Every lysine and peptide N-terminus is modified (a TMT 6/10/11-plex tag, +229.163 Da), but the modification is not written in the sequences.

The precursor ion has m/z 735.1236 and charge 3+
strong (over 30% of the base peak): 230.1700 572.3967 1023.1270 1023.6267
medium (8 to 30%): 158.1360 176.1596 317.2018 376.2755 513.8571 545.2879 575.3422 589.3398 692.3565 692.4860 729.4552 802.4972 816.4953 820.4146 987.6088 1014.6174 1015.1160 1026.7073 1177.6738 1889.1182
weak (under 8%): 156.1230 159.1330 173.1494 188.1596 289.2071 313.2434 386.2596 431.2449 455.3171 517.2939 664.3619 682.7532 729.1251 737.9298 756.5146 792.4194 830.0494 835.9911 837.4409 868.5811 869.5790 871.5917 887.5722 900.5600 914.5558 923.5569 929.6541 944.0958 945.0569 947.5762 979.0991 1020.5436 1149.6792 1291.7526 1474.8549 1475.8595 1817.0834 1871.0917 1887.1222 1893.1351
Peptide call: SNNFQKPKPVK (confidence 99%)
PTMs: only the fixed ones
Chemical formula: C90[13C]16H175N21[15N]4O24
Monoisotopic mass: 2202.3660 Da
Share of listed intensity explained: 49%
From protein: Myosin-1 (MYH1, Q8MJV0)
Location: 563-573
Measured neutral mass: 2202.349 Da
What each peak is: cleaved tag (230.17) | a1 (289.21) | b1 (317.20) | y1 (376.28) | b2 (431.24) | y5^2 (513.86) | a3 (517.29) | b3 (545.29) | y3 (572.40) | b6^2 (589.34) | a4 (664.36) | b4 (692.36) | y6^2 (692.49) | prec-H2O^3 (729.13) | prec-NH3^3 (729.46) | y7^2 (756.51) | a5 (792.42) | b8^2 (816.50) | b5 (820.41) | y8^2 (830.05) | b10^2 (914.56) | y4 (929.65) | y10^2 (944.10) | y5 (1026.71) | a6 (1149.68) | b6 (1177.67)

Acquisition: Sampled organism(s): Equus caballus. Sample conditions: strain: Warmblood; material: gluteus medius muscle; mixed groups: myofibrillar myopathy and control horses in one TMT10 set; extract: RIPA buffer protein extract, tryptic peptides. The proteins underwent trypsin digestion. Acquisition was done on Q Exactive HF.